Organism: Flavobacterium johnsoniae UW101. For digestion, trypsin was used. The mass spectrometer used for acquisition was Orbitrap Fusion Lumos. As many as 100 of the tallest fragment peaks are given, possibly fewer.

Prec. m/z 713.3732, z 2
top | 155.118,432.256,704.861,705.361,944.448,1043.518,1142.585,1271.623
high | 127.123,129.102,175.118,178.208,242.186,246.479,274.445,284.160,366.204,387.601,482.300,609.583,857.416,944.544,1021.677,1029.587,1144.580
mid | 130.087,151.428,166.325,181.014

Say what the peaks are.
- y1, 175.118
- y4, 432.256
- y7, 857.416
- y8, 944.448
- y9, 1043.518
- y10, 1142.585
- y11, 1271.623
- b1, 155.118
- b2, 284.160
- b4, 482.300
- b3-NH3, 366.204
- a1, 127.123
- parent-NH3++, 704.861
- parent-NH3++ isotope, 705.361

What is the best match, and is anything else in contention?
{"(+26.02)-KEVVSYFDGSLR": "fairly confident"}

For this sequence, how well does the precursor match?
+1.3 ppm, based on a calculated m/z of 713.3723.

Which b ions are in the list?
b1, b2 and b4.

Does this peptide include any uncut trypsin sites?
1 found, after K1.

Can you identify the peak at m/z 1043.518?
It is y9 at m/z 1043.518: the last 9 residues (VSYFDGSLR), charge 1+.